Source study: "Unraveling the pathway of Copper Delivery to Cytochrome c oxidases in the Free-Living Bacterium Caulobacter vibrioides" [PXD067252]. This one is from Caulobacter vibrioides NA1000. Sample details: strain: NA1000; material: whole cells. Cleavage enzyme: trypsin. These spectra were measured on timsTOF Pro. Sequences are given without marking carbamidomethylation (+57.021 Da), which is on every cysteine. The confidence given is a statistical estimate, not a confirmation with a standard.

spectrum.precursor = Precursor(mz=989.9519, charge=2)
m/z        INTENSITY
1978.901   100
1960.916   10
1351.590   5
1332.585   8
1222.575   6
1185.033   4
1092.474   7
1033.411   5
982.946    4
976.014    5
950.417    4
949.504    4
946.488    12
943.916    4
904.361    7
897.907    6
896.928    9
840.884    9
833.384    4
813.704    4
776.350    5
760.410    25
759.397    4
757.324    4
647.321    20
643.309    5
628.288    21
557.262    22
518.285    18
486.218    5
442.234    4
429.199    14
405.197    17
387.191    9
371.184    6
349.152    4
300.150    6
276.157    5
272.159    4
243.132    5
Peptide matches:
  ADLEQAEM[Oxidation]EWLELEEK (99%)
Formula: C85H131N19O33S
Error: +0.8 ppm
From protein: ATP-binding protein Uup (uup, Q45978)
Residues: 587-602
Protein's organism: Caulobacter vibrioides
Measured neutral mass: 1977.889 Da
Order not shown by the fragments: A1-D2, E15-K16
Assignments:
- p, 1978.901
- y6, 760.410
- b5, 557.262
- b6, 628.288
- y5, 647.321
- y4, 518.285
- y3, 405.197
- b4, 429.199
- y7, 946.488
- y3-H2O, 387.191
- y14^2+, 896.928
- b11, 1332.585
- b8, 904.361
- b3, 300.150
- y9, 1222.575
- internal LE, 243.132
- b9, 1033.411
- y10, 1351.590
- y2, 276.157
- internal DLEQ, 486.218
- b7, 757.324
- a3, 272.159